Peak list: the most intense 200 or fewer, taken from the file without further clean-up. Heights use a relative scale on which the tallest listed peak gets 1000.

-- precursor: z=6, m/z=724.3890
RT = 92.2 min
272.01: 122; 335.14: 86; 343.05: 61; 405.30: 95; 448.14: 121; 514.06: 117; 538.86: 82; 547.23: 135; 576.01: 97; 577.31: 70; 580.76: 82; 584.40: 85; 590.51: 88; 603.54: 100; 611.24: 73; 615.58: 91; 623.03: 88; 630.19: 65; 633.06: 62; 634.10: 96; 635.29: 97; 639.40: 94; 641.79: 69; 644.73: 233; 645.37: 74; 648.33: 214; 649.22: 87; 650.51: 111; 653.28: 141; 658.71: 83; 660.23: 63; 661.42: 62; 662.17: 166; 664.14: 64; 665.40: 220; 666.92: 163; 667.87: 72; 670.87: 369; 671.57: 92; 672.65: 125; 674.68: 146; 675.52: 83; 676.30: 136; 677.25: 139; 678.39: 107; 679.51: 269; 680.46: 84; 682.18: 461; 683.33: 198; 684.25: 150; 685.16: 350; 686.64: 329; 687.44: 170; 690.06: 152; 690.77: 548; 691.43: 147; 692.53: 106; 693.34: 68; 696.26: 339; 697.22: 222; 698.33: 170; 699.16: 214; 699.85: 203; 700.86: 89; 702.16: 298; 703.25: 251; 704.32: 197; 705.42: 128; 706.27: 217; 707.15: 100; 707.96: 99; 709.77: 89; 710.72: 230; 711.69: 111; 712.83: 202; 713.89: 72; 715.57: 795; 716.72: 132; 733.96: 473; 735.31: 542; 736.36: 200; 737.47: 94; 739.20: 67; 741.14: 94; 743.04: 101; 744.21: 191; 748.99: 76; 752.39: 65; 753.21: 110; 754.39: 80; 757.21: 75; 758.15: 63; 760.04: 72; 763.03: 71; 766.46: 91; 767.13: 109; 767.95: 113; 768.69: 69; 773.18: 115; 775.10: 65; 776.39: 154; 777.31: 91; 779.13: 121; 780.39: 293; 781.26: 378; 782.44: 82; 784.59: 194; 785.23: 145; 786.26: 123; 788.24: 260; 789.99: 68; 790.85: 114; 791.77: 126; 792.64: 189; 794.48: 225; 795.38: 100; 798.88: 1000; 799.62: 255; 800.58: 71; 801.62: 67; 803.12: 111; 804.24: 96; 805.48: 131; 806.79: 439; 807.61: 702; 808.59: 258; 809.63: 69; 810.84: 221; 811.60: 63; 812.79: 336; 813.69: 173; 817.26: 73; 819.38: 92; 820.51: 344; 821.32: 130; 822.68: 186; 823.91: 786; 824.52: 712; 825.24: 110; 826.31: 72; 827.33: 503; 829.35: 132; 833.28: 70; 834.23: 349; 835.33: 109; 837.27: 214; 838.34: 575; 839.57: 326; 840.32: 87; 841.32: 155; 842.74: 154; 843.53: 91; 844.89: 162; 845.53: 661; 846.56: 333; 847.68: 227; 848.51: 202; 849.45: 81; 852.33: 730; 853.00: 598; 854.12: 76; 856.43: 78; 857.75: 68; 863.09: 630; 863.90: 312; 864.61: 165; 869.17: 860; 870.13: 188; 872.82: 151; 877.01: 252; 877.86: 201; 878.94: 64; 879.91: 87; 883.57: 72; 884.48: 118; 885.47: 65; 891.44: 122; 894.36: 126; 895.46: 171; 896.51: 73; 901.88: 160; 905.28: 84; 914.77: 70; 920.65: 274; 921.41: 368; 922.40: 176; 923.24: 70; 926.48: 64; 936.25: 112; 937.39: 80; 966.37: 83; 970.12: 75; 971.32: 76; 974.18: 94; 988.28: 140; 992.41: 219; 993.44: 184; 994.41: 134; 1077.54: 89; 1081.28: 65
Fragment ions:
335.14: y3
448.14: y4
547.23: y5
648.33: y6
735.31: y7
834.23: y8
921.41: y9
992.41: y10
845.53: y24+++
781.26: b6
894.36: b7
820.51: b14++
343.05: a3
869.17: y25+++ or b15++
649.22: y6 M+1
736.36: y7 M+1
782.44: b6 M+1
835.33: y8 M+1
922.40: y9 M+1
Candidate sequences:
  (cam)-LLSHC(cam)LLVTLASHHPADFTPAVHASLDKFLASVSTVLTSK: very low
  LLSH(cam)C(cam)LLVTLASHHPADFTPAVHASLDKFLASVSTVLTSK: very low
  LLSH(cam)C(cam)LLVTLASHHPADFTPAVHASLDKFIASVSTVLTSK: very low
Precursor neutral mass: 4340.290 Da

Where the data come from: Digestion protease: trypsin. Fragmented by CID. Low-resolution MS/MS; allow 0.5 m/z on fragment masses.